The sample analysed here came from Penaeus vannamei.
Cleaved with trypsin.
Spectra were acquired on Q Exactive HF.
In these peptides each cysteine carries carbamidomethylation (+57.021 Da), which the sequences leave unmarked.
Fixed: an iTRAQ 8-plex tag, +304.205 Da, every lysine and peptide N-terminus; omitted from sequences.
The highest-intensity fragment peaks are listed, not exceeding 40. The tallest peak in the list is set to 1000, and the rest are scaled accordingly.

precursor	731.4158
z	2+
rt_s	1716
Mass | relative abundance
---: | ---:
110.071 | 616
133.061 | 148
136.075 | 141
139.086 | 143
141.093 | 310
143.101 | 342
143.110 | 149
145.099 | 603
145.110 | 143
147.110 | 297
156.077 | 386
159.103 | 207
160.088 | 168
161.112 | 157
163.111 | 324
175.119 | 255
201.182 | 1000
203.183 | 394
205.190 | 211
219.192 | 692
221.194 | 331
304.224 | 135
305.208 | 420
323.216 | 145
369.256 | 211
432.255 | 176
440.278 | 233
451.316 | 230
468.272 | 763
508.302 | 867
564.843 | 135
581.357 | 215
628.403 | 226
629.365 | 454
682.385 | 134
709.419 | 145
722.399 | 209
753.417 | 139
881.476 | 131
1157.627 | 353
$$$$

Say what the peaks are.
imm Y = 136.075, a(1) = 440.278, y(1) = 451.316, b(1) = 468.272, b(2) = 581.357, y(3) = 682.385, b(3) = 709.419, y(4) = 753.417, y(5) = 881.476

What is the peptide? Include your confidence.
YIQAACK
Probability correct: 0.99
Runners-up: n/a

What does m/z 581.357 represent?
m/z 581.357 represents b(2), namely the first 2 residues (YI), charge 1+.

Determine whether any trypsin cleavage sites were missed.
No, none.